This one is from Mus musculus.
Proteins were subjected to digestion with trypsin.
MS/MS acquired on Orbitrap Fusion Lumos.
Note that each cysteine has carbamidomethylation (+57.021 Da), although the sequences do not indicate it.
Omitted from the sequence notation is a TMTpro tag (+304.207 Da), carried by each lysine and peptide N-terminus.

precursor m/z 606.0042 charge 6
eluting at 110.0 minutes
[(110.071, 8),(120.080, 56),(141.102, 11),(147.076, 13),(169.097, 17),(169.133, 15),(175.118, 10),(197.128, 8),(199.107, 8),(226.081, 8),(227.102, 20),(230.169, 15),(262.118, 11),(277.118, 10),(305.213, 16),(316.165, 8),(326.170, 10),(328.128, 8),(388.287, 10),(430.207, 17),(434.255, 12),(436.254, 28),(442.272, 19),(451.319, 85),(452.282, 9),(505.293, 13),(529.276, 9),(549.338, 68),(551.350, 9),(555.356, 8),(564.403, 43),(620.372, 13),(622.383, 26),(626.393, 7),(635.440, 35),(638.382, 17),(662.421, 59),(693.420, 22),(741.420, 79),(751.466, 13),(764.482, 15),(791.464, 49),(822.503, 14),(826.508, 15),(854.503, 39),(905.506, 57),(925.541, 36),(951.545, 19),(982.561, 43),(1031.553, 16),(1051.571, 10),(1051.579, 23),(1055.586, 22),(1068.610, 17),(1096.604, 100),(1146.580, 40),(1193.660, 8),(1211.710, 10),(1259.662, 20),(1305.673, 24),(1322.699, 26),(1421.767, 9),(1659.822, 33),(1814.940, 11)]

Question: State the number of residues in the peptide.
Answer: Residues: 30.

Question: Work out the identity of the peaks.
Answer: 451.32 = y1, 622.38 = y3, 693.42 = y4, 1031.55 = y8, 1146.58 = y9, 1259.66 = y10, 442.27 = b1, 555.36 = b2, 626.39 = b3, 741.42 = b4, 854.50 = b5, 925.54 = b6, 982.56 = b7, 1096.60 = b8, 1193.66 = b9, 1322.70 = b10, 1421.77 = b11, 1305.67 = b10-17, 826.51 = a5, 1068.61 = a8, 141.10 = int PA-28, 169.10 = int PA, 169.13 = int PV-28, 197.13 = int PV, 199.11 = int PE-28, 227.10 = int PE, 262.12 = int FN, 316.17 = int PAF, 326.17 = int PEV, 430.21 = int PAFN, 529.28 = int PAFNV, 110.07 = imm(H), 120.08 = imm(F), 305.21 = tag ion

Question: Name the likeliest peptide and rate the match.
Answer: HIADLAGNPEVILPVPAFNVIN(deam)GGSHAGNK (almost certain, 98%)